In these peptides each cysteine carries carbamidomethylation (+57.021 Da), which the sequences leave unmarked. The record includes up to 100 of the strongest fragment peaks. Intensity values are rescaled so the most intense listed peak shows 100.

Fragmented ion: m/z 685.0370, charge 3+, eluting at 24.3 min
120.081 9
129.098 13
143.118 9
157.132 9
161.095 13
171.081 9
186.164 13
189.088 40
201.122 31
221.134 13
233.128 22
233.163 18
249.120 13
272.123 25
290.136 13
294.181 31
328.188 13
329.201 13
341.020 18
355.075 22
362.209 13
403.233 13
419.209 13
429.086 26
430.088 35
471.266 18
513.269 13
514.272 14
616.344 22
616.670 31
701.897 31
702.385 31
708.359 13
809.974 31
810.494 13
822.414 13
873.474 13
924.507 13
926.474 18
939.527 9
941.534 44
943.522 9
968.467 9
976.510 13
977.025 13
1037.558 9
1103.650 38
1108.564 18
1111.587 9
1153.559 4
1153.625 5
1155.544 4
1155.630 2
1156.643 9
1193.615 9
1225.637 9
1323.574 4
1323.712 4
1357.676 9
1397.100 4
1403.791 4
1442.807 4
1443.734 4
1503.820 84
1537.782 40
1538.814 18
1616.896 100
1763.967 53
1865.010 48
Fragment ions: 120.081 = imm(F), 189.088 = b2, 272.123 = b3-H2O, 290.136 = b3, 294.181 = y2, 328.188 = DLV internal, 362.209 = TFL internal, 616.344 = y11^2, 701.897 = y13^2, 708.359 = b7, 822.414 = b8, 873.474 = y16-H2O^2, 924.507 = y17-NH3^2, 976.510 = y18^2, 1103.650 = y10, 1503.820 = y14, 1616.896 = y15, 1763.967 = y16, 1865.010 = y17
Candidate: TSTFLTGNQPSKADLVVFK
Probability: 99%
Mods: none; Error: +0.0 ppm; Backbone bonds with an ion: 10 of 18; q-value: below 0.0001; Neutral mass: 2052.089 Da; Stretches of unproven order: P10-V17, F18-K19

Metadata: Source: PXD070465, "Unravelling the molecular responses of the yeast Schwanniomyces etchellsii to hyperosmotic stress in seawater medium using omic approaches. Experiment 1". Proteolytic enzyme: trypsin. Acquisition was done on TripleTOF 6600+.